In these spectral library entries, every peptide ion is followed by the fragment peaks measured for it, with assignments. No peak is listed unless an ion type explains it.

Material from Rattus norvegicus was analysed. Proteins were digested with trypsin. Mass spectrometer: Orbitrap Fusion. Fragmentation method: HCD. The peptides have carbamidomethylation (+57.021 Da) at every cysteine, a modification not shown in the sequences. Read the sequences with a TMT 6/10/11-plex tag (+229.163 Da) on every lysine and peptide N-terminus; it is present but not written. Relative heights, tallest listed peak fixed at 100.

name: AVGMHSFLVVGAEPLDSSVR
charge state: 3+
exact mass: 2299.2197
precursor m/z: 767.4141
120.080 (rel. 8) imm. F
158.092 (rel. 3) y1-NH3
175.119 (rel. 15) y1
183.149 (rel. 5) internal PL-CO
207.087 (rel. 4) internal HS-H2O
211.144 (rel. 3) internal PL
225.098 (rel. 4) internal HS
230.170 (rel. 45) intact tag
257.161 (rel. 3) y2-NH3
301.207 (rel. 6) b1
326.171 (rel. 11) internal PLD
363.202 (rel. 51) b5++
397.713 (rel. 100) b6-H2O++
400.276 (rel. 4) b2
406.718 (rel. 81) b6++
413.203 (rel. 3) internal PLDS
448.251 (rel. 35) y4
457.297 (rel. 28) b3
471.247 (rel. 34) b7-H2O++
480.252 (rel. 17) b7++
536.794 (rel. 11) b8++
560.342 (rel. 18) a4
563.278 (rel. 4) y5
588.338 (rel. 70) b4
697.402 (rel. 4) a5
725.397 (rel. 5) b5
756.388 (rel. 4) y7-NH3
773.415 (rel. 25) y7
812.428 (rel. 3) b6
902.457 (rel. 4) y8
973.495 (rel. 4) y9
1030.516 (rel. 19) y10
1129.583 (rel. 17) y11
1228.651 (rel. 8) y12
P(correct): 0.99

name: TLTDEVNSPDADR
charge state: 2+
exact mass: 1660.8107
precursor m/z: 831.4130
158.092 (rel. 19) y1-NH3
175.119 (rel. 100) y1
185.092 (rel. 7) internal SP
187.071 (rel. 5) internal DA
202.082 (rel. 5) internal NS
213.087 (rel. 21) internal PD
217.082 (rel. 6) internal TD
230.170 (rel. 71) intact tag
245.077 (rel. 7) internal DE
273.119 (rel. 15) y2-NH3
282.109 (rel. 4) internal SPD-H2O
284.124 (rel. 12) internal PDA
290.146 (rel. 5) y2
300.119 (rel. 10) internal SPD
303.223 (rel. 26) a1
331.218 (rel. 44) b1
344.157 (rel. 8) y3-NH3
346.124 (rel. 11) internal TDE
361.183 (rel. 85) y3
399.151 (rel. 18) internal PDAD
416.307 (rel. 11) a2
444.302 (rel. 23) b2
459.183 (rel. 7) y4-NH3
459.209 (rel. 5) internal LTDE
545.350 (rel. 13) b3
556.236 (rel. 18) y5-NH3
573.262 (rel. 15) y5
642.366 (rel. 4) b4-H2O
660.294 (rel. 8) y6
660.377 (rel. 71) b4
757.310 (rel. 8) y7-NH3
761.424 (rel. 14) a5
774.337 (rel. 6) y7
789.419 (rel. 60) b5
860.492 (rel. 7) a6
873.404 (rel. 14) y8
888.487 (rel. 15) b6
984.437 (rel. 6) y9-H2O
1002.446 (rel. 31) y9
1002.529 (rel. 13) b7
1071.550 (rel. 4) b8-H2O
1089.562 (rel. 5) b8
1117.473 (rel. 7) y10
1218.521 (rel. 10) y11
1331.602 (rel. 8) y12
P(correct): 0.99

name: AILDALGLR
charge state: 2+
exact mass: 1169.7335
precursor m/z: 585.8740
143.118 (rel. 8) internal LG-CO
158.092 (rel. 14) y1-NH3
171.113 (rel. 3) internal LG
175.119 (rel. 39) y1
230.170 (rel. 48) intact tag
242.150 (rel. 3) internal ALG
271.177 (rel. 8) y2-NH3
273.212 (rel. 16) a1
288.203 (rel. 4) y2
300.156 (rel. 5) internal LDA
301.208 (rel. 34) b1
328.198 (rel. 17) y3-NH3
342.203 (rel. 3) internal ILD
345.225 (rel. 6) y3
357.177 (rel. 3) internal DALG
386.297 (rel. 8) a2
413.240 (rel. 4) internal ILDA
414.292 (rel. 26) b2
441.282 (rel. 6) y4-NH3
458.309 (rel. 5) y4
499.381 (rel. 2) a3
512.319 (rel. 4) y5-NH3
527.376 (rel. 13) b3
529.346 (rel. 100) y5
576.869 (rel. 4) precursor-H2O++
627.346 (rel. 3) y6-NH3
642.403 (rel. 93) b4
644.373 (rel. 9) y6
685.446 (rel. 5) a5
713.440 (rel. 54) b5
757.457 (rel. 14) y7
798.529 (rel. 4) a6
826.524 (rel. 17) b6
870.540 (rel. 18) y8
883.545 (rel. 35) b7
P(correct): 0.99

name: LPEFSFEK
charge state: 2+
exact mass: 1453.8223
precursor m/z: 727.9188
120.080 (rel. 5) imm. F
199.107 (rel. 9) internal PE-CO
227.102 (rel. 14) internal PE
230.170 (rel. 100) intact tag
315.259 (rel. 31) a1
343.254 (rel. 25) b1
374.171 (rel. 3) internal PEF
376.276 (rel. 19) y1
461.203 (rel. 3) internal PEFS
505.318 (rel. 9) y2
541.355 (rel. 3) a3
569.349 (rel. 5) b3
652.386 (rel. 7) y3
688.422 (rel. 2) a4
716.417 (rel. 2) b4
737.313 (rel. 1) internal PEFSFE
739.417 (rel. 10) y4
803.448 (rel. 3) b5
886.487 (rel. 11) y5
950.520 (rel. 1) b6
997.516 (rel. 2) y6-H2O
1015.528 (rel. 4) y6
1094.568 (rel. 2) y7-H2O
1112.580 (rel. 29) y7
P(correct): 0.99